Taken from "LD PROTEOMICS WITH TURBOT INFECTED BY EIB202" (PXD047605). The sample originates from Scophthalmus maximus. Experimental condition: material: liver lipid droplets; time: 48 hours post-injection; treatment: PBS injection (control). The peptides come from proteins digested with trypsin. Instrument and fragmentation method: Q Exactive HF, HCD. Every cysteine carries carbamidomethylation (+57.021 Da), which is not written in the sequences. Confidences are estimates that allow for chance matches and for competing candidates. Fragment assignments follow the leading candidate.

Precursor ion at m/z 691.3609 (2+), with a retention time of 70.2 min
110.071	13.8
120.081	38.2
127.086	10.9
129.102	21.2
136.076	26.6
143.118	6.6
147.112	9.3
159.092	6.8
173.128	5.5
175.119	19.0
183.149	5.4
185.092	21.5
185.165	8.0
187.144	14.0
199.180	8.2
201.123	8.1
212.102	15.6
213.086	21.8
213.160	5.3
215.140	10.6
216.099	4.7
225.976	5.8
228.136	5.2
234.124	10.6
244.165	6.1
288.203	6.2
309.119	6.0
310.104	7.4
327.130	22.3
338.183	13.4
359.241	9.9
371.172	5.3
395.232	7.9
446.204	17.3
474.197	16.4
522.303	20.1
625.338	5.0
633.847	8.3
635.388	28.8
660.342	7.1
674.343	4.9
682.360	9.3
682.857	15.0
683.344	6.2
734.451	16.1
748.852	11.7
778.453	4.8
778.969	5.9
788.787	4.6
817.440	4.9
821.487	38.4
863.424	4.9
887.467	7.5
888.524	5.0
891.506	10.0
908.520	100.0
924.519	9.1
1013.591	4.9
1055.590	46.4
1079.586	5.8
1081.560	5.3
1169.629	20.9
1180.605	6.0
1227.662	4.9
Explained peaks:
  908.520 y8
  1055.590 y9
  821.487 y7
  120.081 immonium F
  635.388 y5
  136.076 immonium Y
  327.130 b3
  213.086 b2
  185.092 a2
  1169.629 y10
  522.303 y4
  175.119 y1
  446.204 a4
  474.197 b4
  734.451 y6
  212.102 PN internal
  682.857 prec-H2O++ 13C
  359.241 y3
  682.360 prec-H2O++
  633.847 y11++
  185.165 VL-CO internal
  310.104 b3-NH3
  288.203 y2
  309.119 b3-H2O
  213.160 VL internal
  625.338 y11-NH3++
Sequences that fit:
1. DPNFSSVLYALR, probability 99%
Formula: C63H96N16O19
Monoisotopic mass: 1380.7038 Da
Matched intensity: 65%
Cleavages seen: 11 of 11
Neutral mass: 1380.707 Da